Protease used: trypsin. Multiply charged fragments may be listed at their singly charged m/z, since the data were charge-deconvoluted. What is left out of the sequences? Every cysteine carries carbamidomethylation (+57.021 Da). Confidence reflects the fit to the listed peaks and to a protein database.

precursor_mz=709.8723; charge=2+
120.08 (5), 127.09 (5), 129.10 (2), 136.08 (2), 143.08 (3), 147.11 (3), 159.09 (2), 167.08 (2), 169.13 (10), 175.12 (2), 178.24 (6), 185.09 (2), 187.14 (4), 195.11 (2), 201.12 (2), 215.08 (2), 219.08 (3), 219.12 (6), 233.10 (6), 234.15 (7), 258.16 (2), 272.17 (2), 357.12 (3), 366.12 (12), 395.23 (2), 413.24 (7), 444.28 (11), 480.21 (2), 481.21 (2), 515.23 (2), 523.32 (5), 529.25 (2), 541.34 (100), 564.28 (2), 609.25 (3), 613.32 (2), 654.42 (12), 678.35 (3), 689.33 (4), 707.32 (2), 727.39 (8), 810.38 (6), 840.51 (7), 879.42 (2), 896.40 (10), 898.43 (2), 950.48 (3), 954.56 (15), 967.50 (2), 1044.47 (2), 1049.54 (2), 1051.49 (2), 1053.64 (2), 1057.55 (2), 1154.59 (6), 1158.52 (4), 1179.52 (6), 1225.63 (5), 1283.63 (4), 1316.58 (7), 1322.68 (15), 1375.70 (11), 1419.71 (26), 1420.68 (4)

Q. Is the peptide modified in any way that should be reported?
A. Yes, it has oxidation on M3.

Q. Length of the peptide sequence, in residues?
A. A total of 13 residues.

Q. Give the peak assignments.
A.
541.34	y5
954.56	y9
366.12	b3
654.42	y6
444.28	y4
234.15	y2
523.32	y5-H2O
219.08	b2
147.11	y1
1053.64	y10
395.23	int PPLS
201.12	int LS
515.23	b5-CH4SO
129.10	y1-H2O
195.11	int PP

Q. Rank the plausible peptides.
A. SMM[Oxidation]VNSVIPPLSK - confident

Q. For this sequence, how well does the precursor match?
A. The theoretical value, m/z 709.8727, yields a relative error of -0.6 ppm.

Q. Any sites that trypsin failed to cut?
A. No missed cleavages.